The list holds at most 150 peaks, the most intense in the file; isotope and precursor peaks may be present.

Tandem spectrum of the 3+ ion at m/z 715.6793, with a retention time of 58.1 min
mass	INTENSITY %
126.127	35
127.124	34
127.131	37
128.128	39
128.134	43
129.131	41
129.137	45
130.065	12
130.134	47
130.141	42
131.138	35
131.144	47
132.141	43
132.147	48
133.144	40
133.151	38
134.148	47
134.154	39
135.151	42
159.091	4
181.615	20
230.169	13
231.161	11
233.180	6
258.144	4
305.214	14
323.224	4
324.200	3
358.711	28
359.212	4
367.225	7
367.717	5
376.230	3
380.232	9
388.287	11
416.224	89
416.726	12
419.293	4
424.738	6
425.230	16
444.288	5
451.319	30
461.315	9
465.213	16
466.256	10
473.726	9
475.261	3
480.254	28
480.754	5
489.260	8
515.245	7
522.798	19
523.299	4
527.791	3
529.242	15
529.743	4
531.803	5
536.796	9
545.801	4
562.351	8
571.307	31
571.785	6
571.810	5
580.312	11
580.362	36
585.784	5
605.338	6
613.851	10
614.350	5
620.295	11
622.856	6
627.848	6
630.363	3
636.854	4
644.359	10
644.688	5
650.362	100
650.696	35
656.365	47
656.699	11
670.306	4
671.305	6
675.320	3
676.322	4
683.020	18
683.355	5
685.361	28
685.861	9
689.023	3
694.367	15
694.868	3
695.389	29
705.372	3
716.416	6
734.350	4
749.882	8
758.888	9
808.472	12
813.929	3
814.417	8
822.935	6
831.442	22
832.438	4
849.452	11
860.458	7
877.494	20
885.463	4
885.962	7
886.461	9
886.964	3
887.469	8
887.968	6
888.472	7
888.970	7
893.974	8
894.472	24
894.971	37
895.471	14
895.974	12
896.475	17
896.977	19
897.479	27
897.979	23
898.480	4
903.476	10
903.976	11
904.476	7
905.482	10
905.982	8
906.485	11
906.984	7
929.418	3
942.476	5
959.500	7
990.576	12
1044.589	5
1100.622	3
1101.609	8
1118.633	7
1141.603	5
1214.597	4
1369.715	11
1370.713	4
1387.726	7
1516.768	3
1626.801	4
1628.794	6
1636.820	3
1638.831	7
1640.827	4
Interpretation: [TMTpro]-RWS[Phospho]DQLS[Phospho]LDEK[TMTpro] [99%]
PTMs: a TMTpro tag on the N-terminus, phosphorylation on S3, phosphorylation on S7 and a TMTpro tag on K11
Formula: C75[13C]14H145N19[15N]4O33P2
Precursor error: -1.9 ppm
Cleavages seen: 9 of 10
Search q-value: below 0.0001
Taxon: Homo sapiens
Peak annotations:
b4-H3PO4 2+	416.224
tag reporter	132.147
tag reporter	130.134
tag reporter	134.148
tag reporter	131.144
tag reporter	129.137
tag reporter	128.134
tag reporter	132.141
tag reporter	130.141
tag reporter	135.151
tag reporter	129.131
tag reporter	133.144
tag reporter	134.154
tag reporter	128.128
tag reporter	133.151
tag reporter	127.131
y2	580.362
tag reporter	126.127
tag reporter	131.138
tag reporter	127.124
y1	451.319
y3	695.389
b3-H3PO4 2+	358.711
b5-H3PO4 2+	480.254
b4-H3PO4	831.442
y5-H3PO4	877.494
p-H3PO4 3+	683.020
b4 2+	465.213
b5 2+	529.242
tag ion	305.214
b4-H3PO4 2+ isotope	416.726
y4	808.472
y6-H3PO4	990.576
b1 2+	231.161
b7-H3PO4 2+	620.295
b6-H3PO4 2+	536.796
b1	461.315
y2-H2O	562.351
y7-H3PO4	1118.633
b5-H3PO4	959.500
p-H3PO4 3+ isotope	683.355
b6 2+	585.784
b5-H3PO4 2+ isotope	480.754
b5 2+ isotope	529.743
b3-H3PO4 2+ isotope	359.212
b9-H3PO4 2+	734.350
W immonium	159.091
b4	929.418
b2-NH3	630.363
b2 2+	324.200

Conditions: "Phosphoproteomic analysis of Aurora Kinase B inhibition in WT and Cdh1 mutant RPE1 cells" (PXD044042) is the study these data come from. Sampled organism(s): Homo sapiens. The peptides result from digestion with trypsin. Instrument = Orbitrap Eclipse; fragmentation = HCD.